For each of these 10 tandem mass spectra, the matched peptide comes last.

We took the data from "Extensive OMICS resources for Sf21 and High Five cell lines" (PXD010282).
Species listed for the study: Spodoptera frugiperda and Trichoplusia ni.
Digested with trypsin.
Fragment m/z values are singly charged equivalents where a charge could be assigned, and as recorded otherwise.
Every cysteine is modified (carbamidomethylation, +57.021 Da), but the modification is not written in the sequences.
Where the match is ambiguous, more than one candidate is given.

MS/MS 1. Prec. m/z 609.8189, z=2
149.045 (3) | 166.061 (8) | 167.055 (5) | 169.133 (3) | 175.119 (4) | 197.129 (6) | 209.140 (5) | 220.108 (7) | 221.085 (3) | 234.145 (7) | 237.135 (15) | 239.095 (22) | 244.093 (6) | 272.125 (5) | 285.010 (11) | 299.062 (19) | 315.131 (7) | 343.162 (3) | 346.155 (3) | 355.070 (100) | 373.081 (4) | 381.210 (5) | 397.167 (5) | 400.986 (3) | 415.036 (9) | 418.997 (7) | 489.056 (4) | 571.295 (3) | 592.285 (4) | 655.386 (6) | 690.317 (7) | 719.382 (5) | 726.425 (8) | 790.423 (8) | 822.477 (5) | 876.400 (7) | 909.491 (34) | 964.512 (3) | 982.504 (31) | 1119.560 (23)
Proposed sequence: VHCLNTLFSK
Chance of being right: 99%
Cleavages seen: 5 of 9
Observed mass: 1217.623 Da
Fragment matches: 234.145 -> y2 +SK; 381.210 -> y3 +F; 822.477 -> y7; 982.504 -> y8 +C; 1119.560 -> y9 +H; 237.135 -> b2 +VH; 397.167 -> b3 +C; 209.140 -> a2

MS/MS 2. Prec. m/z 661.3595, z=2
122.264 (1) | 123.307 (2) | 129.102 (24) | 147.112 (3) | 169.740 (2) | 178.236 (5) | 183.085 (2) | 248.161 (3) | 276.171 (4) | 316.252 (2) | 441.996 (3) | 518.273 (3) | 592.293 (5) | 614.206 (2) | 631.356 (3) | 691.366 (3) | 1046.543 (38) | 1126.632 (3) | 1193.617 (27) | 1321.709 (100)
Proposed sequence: KFGGGAIVENTTK
Chance of being right: 99%
Cleavages seen: 7 of 12
Observed mass: 1320.704 Da
Fragment matches: 147.112 -> y1 +K; 248.161 -> y2 +T; 592.293 -> y5 +ENT; 691.366 -> y6 +V; 1046.543 -> y11; 1193.617 -> y12 +F; 276.171 -> b2 +KF; 518.273 -> b6; 631.356 -> b7 +I; 129.102 -> y1-H2O; 1321.709 -> precursor

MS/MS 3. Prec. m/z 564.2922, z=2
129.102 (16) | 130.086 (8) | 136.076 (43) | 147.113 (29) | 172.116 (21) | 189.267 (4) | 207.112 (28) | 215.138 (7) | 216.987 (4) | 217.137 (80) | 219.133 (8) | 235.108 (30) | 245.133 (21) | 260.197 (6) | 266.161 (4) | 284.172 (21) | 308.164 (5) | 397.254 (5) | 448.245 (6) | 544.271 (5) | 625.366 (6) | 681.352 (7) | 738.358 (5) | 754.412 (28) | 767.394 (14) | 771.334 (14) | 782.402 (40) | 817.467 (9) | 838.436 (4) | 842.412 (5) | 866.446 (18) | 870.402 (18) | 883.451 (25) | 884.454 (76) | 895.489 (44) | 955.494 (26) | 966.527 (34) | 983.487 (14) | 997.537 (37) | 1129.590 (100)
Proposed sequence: MLEELDLHK
Chance of being right: 99%
Cleavages seen: 6 of 8
Observed mass: 1126.570 Da
Fragment matches: 147.113 -> y1 +K; 284.172 -> y2 +H; 397.254 -> y3 +L; 625.366 -> y5 +LD; 754.412 -> y6 +E; 883.451 -> y7 +E; 245.133 -> b2 +ML; 129.102 -> y1-H2O; 130.086 -> y1-NH3; 266.161 -> y2-H2O; 217.137 -> a2

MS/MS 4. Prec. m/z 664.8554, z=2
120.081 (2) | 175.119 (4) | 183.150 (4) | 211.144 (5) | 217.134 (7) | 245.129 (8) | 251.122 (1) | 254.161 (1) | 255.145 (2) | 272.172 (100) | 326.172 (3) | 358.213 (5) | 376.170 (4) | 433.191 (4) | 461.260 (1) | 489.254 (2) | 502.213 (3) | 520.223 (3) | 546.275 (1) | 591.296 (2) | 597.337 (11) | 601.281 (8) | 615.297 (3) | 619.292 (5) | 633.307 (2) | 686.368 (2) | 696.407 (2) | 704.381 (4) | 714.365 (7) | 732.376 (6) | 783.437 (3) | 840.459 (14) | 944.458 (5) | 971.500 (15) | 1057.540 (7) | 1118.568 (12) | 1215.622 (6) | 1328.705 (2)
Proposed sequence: IPFMGSVPIDPR
Chance of being right: 99%
Cleavages seen: 9 of 11
Observed mass: 1327.696 Da
Fragment matches: 175.119 -> y1 +R; 272.172 -> y2 +P; 597.337 -> y5 +PID; 696.407 -> y6 +V; 783.437 -> y7 +S; 840.459 -> y8 +G; 971.500 -> y9 +M; 1118.568 -> y10 +F; 1215.622 -> y11 +P; 211.144 -> b2 +IP; 358.213 -> b3 +F; 489.254 -> b4 +M; 546.275 -> b5 +G; 633.307 -> b6 +S; 732.376 -> b7 +V; 1057.540 -> b10 +PID; 254.161 -> y2-H2O; 255.145 -> y2-NH3; 615.297 -> b6-H2O; 714.365 -> b7-H2O; 183.150 -> a2; 461.260 -> a4; 704.381 -> a7; 1328.705 -> precursor; 217.134 -> internal PF-CO; 245.129 -> internal PF; 326.172 -> internal PID; 376.170 -> internal PFM; 433.191 -> internal PFMG; 520.223 -> internal PFMGS; 619.292 -> internal PFMGSV; 120.081 -> immonium F

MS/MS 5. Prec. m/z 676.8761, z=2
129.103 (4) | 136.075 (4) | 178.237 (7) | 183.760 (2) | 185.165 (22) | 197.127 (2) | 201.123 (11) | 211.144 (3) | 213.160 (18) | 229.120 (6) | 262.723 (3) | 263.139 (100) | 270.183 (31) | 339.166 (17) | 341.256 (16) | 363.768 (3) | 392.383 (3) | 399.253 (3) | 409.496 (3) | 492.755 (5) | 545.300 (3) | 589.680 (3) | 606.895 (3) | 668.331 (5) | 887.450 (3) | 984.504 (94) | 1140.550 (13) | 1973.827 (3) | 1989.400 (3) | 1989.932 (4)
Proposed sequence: VLGVPYTTVFEK
Chance of being right: 90%
Cleavages seen: 4 of 11
Observed mass: 1351.738 Da
Fragment matches: 887.450 -> y7; 984.504 -> y8 +P; 492.755 -> y8++; 213.160 -> b2 +VL; 270.183 -> b3 +G; 129.103 -> y1-H2O; 185.165 -> a2; 197.127 -> internal VP; 201.123 -> internal TV; 136.075 -> immonium Y

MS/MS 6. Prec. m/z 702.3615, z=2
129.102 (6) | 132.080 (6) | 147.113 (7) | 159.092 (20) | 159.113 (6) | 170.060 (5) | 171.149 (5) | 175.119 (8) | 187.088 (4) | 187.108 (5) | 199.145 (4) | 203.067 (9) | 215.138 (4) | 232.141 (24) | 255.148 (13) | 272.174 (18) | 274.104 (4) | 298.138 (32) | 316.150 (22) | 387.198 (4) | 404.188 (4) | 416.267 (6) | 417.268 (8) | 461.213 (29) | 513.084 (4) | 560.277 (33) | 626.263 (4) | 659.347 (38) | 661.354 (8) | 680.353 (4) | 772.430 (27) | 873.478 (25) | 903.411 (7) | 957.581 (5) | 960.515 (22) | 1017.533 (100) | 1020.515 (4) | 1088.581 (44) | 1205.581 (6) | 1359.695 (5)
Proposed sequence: DSLAGSTLVVGGDGR
Chance of being right: 99%
Cleavages seen: 12 of 14
Observed mass: 1402.708 Da
Fragment matches: 175.119 -> y1 +R; 232.141 -> y2 +G; 404.188 -> y4 +GD; 461.213 -> y5 +G; 560.277 -> y6 +V; 659.347 -> y7 +V; 772.430 -> y8 +L; 873.478 -> y9 +T; 960.515 -> y10 +S; 1017.533 -> y11 +G; 203.067 -> b2 +DS; 316.150 -> b3 +L; 298.138 -> b3-H2O; 171.149 -> internal VV-CO; 199.145 -> internal VV; 215.138 -> internal TL

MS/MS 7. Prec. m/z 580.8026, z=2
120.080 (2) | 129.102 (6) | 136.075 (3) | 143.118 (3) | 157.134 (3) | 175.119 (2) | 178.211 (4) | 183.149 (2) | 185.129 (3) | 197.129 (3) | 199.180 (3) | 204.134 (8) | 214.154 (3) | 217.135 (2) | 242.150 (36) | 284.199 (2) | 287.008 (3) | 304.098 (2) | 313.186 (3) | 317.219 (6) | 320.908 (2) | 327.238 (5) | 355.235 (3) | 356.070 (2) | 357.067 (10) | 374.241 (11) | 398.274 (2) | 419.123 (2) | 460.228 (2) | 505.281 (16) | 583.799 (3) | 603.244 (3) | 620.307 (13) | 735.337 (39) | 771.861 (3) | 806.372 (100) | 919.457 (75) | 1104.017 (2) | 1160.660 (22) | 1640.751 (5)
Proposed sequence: AGILADDMGLGK
Chance of being right: 99%
Cleavages seen: 8 of 11
Observed mass: 1159.591 Da
Fragment matches: 204.134 -> y2 +GK; 317.219 -> y3 +L; 374.241 -> y4 +G; 505.281 -> y5 +M; 620.307 -> y6 +D; 735.337 -> y7 +D; 806.372 -> y8 +A; 919.457 -> y9 +L; 460.228 -> y9++; 242.150 -> b3 +AGI; 355.235 -> b4 +L; 129.102 -> y1-H2O; 214.154 -> a3; 327.238 -> a4; 157.134 -> internal LA-CO; 185.129 -> internal LA; 284.199 -> internal GIL; 304.098 -> internal DMG; 419.123 -> internal DDMG

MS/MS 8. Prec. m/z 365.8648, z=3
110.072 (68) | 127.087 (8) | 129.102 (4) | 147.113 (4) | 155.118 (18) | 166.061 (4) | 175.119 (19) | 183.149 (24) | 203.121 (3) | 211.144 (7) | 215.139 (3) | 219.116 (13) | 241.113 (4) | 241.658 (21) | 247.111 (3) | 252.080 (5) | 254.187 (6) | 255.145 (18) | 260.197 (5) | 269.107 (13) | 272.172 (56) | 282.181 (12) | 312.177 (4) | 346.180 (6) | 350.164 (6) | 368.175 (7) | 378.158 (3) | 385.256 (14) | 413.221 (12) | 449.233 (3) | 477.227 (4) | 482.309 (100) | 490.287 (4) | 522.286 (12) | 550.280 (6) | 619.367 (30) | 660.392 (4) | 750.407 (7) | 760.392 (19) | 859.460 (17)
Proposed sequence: M[Oxidation]VVMHPLPR
Chance of being right: 99%
Cleavages seen: 7 of 8
Observed mass: 1094.573 Da
Fragment matches: 175.119 -> y1 +R; 272.172 -> y2 +P; 385.256 -> y3 +L; 482.309 -> y4 +P; 241.658 -> y4++; 619.367 -> y5 +H; 750.407 -> y6 +M; 247.111 -> b2 +M[Oxidation]V; 346.180 -> b3 +V; 255.145 -> y2-NH3; 282.181 -> b3-CH4SO; 413.221 -> b4-CH4SO; 550.280 -> b5-CH4SO; 219.116 -> a2; 183.149 -> internal PL-CO; 211.144 -> internal PL; 241.113 -> internal MH-CO; 269.107 -> internal MH; 368.175 -> internal VMH; 110.072 -> immonium H

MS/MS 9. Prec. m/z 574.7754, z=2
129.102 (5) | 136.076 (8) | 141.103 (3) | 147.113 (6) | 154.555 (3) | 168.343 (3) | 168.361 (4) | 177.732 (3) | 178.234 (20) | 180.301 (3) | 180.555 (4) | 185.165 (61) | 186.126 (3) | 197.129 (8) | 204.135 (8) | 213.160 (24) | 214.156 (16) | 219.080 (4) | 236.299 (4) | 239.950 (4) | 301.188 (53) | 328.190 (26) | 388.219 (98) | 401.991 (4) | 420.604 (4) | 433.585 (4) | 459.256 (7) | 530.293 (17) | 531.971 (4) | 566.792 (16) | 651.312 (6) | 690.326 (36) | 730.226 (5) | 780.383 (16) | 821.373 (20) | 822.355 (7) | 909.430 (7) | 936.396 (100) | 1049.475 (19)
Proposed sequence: VLDMCAAPGSK
Chance of being right: 98%
Cleavages seen: 8 of 10
Observed mass: 1147.536 Da
Fragment matches: 147.113 -> y1 +K; 388.219 -> y4 +PGS; 459.256 -> y5 +A; 530.293 -> y6 +A; 690.326 -> y7 +C; 821.373 -> y8 +M; 936.396 -> y9 +D; 1049.475 -> y10 +L; 213.160 -> b2 +VL; 328.190 -> b3 +D; 129.102 -> y1-H2O; 185.165 -> a2

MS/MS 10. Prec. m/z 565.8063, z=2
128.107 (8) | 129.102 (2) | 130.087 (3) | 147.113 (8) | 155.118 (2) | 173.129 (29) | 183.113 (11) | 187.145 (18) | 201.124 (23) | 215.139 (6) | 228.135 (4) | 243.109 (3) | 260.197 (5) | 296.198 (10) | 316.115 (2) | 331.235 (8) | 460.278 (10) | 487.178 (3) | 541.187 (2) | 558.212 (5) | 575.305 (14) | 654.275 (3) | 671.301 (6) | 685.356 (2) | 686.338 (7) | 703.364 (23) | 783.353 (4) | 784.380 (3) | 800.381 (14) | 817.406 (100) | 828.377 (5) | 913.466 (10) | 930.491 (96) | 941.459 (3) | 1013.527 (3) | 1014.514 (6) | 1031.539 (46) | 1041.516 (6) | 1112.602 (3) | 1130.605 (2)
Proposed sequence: VTLNQDEALK
Chance of being right: 99%
Cleavages seen: 9 of 9
Observed mass: 1129.598 Da
Fragment matches: 147.113 -> y1 +K; 260.197 -> y2 +L; 331.235 -> y3 +A; 460.278 -> y4 +E; 575.305 -> y5 +D; 703.364 -> y6 +Q; 817.406 -> y7 +N; 930.491 -> y8 +L; 1031.539 -> y9 +T; 201.124 -> b2 +VT; 800.381 -> b7; 129.102 -> y1-H2O; 130.087 -> y1-NH3; 685.356 -> y6-H2O; 686.338 -> y6-NH3; 913.466 -> y8-NH3; 1013.527 -> y9-H2O; 1014.514 -> y9-NH3; 183.113 -> b2-H2O; 296.198 -> b3-H2O; 783.353 -> b7-NH3; 173.129 -> a2; 1130.605 -> precursor; 187.145 -> internal TL-CO; 215.139 -> internal TL; 228.135 -> internal LN; 243.109 -> internal NQ; 316.115 -> internal DEA; 487.178 -> internal NQDE